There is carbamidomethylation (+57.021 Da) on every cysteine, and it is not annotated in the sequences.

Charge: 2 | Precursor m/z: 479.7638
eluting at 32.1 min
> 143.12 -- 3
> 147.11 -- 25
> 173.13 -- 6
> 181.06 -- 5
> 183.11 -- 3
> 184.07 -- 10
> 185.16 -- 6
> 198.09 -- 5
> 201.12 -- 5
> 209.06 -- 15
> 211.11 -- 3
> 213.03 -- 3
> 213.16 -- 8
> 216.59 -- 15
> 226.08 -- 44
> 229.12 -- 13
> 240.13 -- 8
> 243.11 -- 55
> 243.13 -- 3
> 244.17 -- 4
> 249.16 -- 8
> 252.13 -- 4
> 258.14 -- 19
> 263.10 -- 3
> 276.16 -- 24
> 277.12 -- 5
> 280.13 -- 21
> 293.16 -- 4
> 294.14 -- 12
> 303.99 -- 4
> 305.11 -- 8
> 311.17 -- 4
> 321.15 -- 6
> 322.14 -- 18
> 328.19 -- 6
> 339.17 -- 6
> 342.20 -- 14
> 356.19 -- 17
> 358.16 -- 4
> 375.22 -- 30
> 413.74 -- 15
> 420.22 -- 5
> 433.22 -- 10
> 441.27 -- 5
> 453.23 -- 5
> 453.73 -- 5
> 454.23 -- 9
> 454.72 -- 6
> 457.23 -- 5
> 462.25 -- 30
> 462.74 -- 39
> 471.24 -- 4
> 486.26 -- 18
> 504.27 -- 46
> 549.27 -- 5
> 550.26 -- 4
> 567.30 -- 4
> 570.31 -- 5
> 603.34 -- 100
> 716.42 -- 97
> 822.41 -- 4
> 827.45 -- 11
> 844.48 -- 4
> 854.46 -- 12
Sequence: NQLVEVEK 0.99
PTMs: none
Precursor mass error: -0.1 ppm
Matched intensity: 64%
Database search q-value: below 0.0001
Protein: Haptoglobin (HP, Q2TBU0)
Taxon: Bos taurus
Observed mass: 957.513 Da
What each peak is: 603.34: y(5); 716.42: y(6); 243.11: b(2); 504.27: y(4); 226.08: b(2)-NH3; 375.22: y(3); 147.11: y(1); 276.16: y(2); 258.14: y(2)-H2O; 486.26: y(4)-H2O; 356.19: b(3); 413.74: y(7)-H2O^2; 342.20: int LVE; 229.12: int VE; 827.45: y(7)-NH3; 213.16: int LV; 339.17: b(3)-NH3; 328.19: int VEV; 185.16: int LV-CO; 201.12: int VE-CO; 441.27: int LVEV; 457.23: int VEVE; 358.16: int EVE; 844.48: y(7); 211.11: int VE-H2O

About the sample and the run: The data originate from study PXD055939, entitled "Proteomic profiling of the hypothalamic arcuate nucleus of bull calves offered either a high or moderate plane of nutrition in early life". Sample from Bos taurus. The sample: material: hypothalamic arcuate nucleus. The protease used was trypsin. The mass spectrometer used was Q Exactive HF, with HCD as the fragmentation method.